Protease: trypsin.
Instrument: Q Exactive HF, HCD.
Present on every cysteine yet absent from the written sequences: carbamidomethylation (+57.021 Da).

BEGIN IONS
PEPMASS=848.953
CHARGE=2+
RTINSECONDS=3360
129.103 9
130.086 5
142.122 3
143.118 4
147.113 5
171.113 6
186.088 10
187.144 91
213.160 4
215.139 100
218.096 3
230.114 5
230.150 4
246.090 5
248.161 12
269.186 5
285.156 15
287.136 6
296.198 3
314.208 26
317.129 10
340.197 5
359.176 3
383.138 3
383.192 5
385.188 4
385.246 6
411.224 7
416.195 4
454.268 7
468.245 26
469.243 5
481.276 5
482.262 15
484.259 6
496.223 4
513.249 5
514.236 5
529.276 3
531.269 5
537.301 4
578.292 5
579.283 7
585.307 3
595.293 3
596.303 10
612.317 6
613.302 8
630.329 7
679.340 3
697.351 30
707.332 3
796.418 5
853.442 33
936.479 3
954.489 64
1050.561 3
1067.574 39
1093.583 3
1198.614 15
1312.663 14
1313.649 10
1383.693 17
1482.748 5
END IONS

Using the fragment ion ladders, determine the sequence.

The precursor ion at m/z 848.953 carries charge 2+, so its neutral mass is 1695.891 Da.

Reading the y ions from the C-terminus, with water plus a proton (19.018) as the start:
y1 147.113: +128.095 = K
y2 248.161: +101.048 = T
y3 411.224: +163.063 = Y
y4 468.245: +57.021 = G
y5 596.303: +128.058 = Q
y6 697.351: +101.048 = T
y7 796.418: +99.067 = V
y8 853.442: +57.024 = G
y9 954.489: +101.047 = T
y10 1067.574: +113.085 = L/I
y11 1198.614: +131.040 = M
y12 1312.663: +114.049 = N
y13 1383.693: +71.030 = A
How far from the last y ion to MH+? 313.21 = residues not identified by this step

b series, N-terminal residue first, counted from a proton (1.007):
b2 215.139: +214.132 = a gap (could be L/I + T, in either order)
b3 314.208: +99.069 = V
b4 385.246: +71.038 = A
b6 630.329: +245.083 = a gap (could be M + N, in either order)

These singly charged ions give only part of the sequence: [gap 214.132]VANMLTGVTQGYTK. Any L could be I.

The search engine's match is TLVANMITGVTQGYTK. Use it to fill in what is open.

The gap of 214.132 is TL, calculated 214.132.
The peptide's calculated mass is 1695.887 Da.

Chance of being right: 99%
Explained peaks: {"147.113": "y1", "248.161": "y2", "411.224": "y3", "468.245": "y4", "596.303": "y5", "697.351": "y6", "796.418": "y7", "853.442": "y8", "954.489": "y9", "1067.574": "y10", "1198.614": "y11", "1312.663": "y12", "1383.693": "y13", "215.139": "b2", "314.208": "b3", "385.246": "b4", "630.329": "b6", "129.103": "y1-H2O", "130.086": "y1-NH3", "230.150": "y2-H2O", "578.292": "y5-H2O", "579.283": "y5-NH3", "679.340": "y6-H2O", "936.479": "y9-H2O", "296.198": "b3-H2O", "481.276": "b5-H2O", "482.262": "b5-NH3", "612.317": "b6-H2O", "613.302": "b6-NH3", "187.144": "a2", "143.118": "int. VA-CO", "171.113": "int. VA", "186.088": "int. AN", "213.160": "int. LV", "218.096": "int. NM-CO", "230.114": "int. TQ", "246.090": "int. NM", "285.156": "int. VAN", "287.136": "int. TQG", "317.129": "int. ANM", "359.176": "int. NMI", "416.195": "int. VANM"}